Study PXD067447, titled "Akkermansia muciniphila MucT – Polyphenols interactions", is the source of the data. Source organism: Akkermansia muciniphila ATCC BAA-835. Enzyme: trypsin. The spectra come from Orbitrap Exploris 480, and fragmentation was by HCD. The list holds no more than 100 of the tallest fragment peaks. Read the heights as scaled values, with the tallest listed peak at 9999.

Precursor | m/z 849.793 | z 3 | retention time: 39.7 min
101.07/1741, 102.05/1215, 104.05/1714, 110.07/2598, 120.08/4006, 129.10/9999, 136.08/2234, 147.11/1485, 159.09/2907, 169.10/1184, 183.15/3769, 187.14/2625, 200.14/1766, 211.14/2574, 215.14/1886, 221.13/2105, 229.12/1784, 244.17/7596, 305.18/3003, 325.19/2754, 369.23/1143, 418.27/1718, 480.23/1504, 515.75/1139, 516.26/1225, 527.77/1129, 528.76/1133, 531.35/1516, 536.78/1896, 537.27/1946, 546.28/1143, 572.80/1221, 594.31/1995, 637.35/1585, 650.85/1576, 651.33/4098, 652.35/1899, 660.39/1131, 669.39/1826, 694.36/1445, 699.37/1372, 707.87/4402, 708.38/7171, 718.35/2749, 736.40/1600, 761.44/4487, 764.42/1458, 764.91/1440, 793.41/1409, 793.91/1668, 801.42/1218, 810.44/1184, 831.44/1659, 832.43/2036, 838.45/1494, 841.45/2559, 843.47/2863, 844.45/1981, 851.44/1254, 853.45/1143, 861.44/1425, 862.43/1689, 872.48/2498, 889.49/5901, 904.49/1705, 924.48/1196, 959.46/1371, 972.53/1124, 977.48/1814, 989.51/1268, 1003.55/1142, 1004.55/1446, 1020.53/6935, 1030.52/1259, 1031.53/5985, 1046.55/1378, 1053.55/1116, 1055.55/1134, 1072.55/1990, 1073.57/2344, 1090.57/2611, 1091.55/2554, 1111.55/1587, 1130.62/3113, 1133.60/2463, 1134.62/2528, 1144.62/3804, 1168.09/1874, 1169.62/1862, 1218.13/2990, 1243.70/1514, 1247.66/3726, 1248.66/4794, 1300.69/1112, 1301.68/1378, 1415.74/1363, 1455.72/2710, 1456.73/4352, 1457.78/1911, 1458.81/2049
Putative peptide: IPADSPHIGTTPINLMQTELLGTK
Match confidence: confident
Alternative assignments: none found
PTMs: none | Molecular formula: C112H187N29O36S | Theoretical neutral mass: 2546.3414 Da | Organism: Akkermansia muciniphila | Observed mass: 2546.357 Da | Stretches of unproven order: I1-P2, A3-H7, G9-T10, G22-T23
Interpreted peaks:
| m/z | ion |
|---|---|
| 101.07 | Imm-Q |
| 102.05 | Imm-E |
| 104.05 | Imm-M |
| 110.07 | Imm-H |
| 129.10 | y1-H2O |
| 147.11 | y1 |
| 183.15 | a2 |
| 211.14 | b2 |
| 305.18 | y3 |
| 325.19 | int. PIN |
| 418.27 | y4 |
| 531.35 | y5 |
| 536.78 | b11-H2O²⁺ |
| 537.27 | b11-H2O²⁺ isotope |
| 594.31 | b12²⁺ |
| 650.85 | b13²⁺ |
| 660.39 | y6 |
| 699.37 | b14-NH3²⁺ |
| 707.87 | b14²⁺ |
| 708.38 | b14²⁺ isotope |
| 718.35 | b7 |
| 761.44 | y7 |
| 764.42 | b15²⁺ |
| 831.44 | b8 |
| 872.48 | y8-NH3 |
| 889.49 | y8 |
| 989.51 | b10 |
| 1020.53 | y9 |
| 1072.55 | b11-H2O |
| 1090.57 | b11 |
| 1133.60 | y10 |
| 1247.66 | y11 |
| 1248.66 | y11 isotope |
| 1300.69 | b13 |
| 1301.68 | b13 isotope |
| 1457.78 | y13 |